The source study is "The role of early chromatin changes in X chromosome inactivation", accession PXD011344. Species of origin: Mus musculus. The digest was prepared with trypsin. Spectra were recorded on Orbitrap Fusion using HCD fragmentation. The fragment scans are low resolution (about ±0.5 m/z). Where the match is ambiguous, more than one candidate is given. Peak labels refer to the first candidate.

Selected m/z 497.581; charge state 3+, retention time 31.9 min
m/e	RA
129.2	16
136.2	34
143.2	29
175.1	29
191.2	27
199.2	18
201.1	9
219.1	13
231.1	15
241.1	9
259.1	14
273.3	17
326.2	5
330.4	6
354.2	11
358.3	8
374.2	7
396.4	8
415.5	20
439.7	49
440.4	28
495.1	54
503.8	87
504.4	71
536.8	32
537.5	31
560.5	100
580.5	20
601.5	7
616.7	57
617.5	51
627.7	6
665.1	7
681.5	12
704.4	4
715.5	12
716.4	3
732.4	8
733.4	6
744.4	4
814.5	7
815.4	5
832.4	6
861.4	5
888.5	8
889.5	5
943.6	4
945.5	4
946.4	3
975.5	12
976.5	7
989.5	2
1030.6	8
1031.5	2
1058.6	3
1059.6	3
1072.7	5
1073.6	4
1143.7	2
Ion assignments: 175.1: y1 | 231.1: a2 | 241.1: b2-H2O | 259.1: b2 | 273.3: y4++ | 354.2: b3-H2O | 396.4: y6++ | 439.7: y7++ | 503.8: y8++ | 560.5: y9++ | 601.5: b10++ | 616.7: y10++ | 681.5: y11++ | 861.4: y7-NH3 | 989.5: y8-NH3
What it could be: {"EELIQSMDRVDR": "confident"}
Modifications: none | Molecular formula: C60H103N19O23S | Calculated monoisotopic mass: 1489.7195 Da | Intensity explained: 41% | Bond coverage: 9 of 11 | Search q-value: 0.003 | Protein match: Nuclear receptor corepressor 1 (Ncor1, Q60974) | Stretches of unproven order: M7-D8, R9-V10